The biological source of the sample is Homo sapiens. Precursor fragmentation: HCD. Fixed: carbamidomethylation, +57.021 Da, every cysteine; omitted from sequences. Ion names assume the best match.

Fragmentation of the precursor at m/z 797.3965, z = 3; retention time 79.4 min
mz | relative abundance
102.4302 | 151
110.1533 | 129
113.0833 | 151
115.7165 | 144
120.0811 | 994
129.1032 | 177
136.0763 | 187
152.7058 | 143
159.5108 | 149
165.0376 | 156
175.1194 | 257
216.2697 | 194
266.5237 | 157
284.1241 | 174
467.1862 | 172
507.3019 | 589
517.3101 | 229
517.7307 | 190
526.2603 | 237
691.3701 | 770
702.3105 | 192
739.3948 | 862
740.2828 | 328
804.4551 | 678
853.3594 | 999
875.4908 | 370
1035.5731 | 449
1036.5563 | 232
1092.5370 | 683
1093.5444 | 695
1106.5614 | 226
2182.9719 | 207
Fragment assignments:
  175.1194 y1 +R
  517.3101 y4 +TIQ
  691.3701 y6 +SS
  804.4551 y7 +L
  875.4908 y8 +A
  1092.5370 y10 +GC
  526.2603 b10²⁺
  517.7307 b10-NH3²⁺
  284.1241 internal PDA
  120.0811 imm F
  1093.5444 y10+i
Candidate sequences:
1) FLHNPDAAQGFVGCALSSTIQR as its M+1 isotope - strong
PTMs: only the fixed ones
Chemical formula: C104H161N31O32S
Explained intensity: 47%
From protein: Methanethiol oxidase (SELENBP1, Q13228)
Taxon: Homo sapiens
Order not shown by the fragments: F1-G10, F11-V12, G13-C14, T19-Q21